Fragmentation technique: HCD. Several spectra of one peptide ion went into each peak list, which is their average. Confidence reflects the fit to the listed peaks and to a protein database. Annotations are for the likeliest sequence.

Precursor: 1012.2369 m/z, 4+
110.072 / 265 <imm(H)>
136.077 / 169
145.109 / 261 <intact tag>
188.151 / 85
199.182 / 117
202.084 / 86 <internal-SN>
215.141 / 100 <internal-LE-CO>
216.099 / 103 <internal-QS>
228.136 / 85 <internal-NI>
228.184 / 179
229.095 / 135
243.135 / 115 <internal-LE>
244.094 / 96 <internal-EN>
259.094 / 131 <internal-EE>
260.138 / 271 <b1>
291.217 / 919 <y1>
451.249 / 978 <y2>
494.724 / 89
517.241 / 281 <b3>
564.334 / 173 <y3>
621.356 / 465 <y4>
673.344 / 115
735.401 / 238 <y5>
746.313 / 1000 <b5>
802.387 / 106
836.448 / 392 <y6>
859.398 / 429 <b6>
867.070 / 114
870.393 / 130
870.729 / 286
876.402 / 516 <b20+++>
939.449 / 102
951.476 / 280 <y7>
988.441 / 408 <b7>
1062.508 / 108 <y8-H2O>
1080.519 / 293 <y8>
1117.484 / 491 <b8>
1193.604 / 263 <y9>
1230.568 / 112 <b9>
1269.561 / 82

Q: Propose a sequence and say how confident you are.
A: (itraq4)-DQENDLEEIQSNEHEK(itraq4)DNGNIIIEDTNGLC(cam)K(itraq4)
Estimated confidence: almost certain, 99%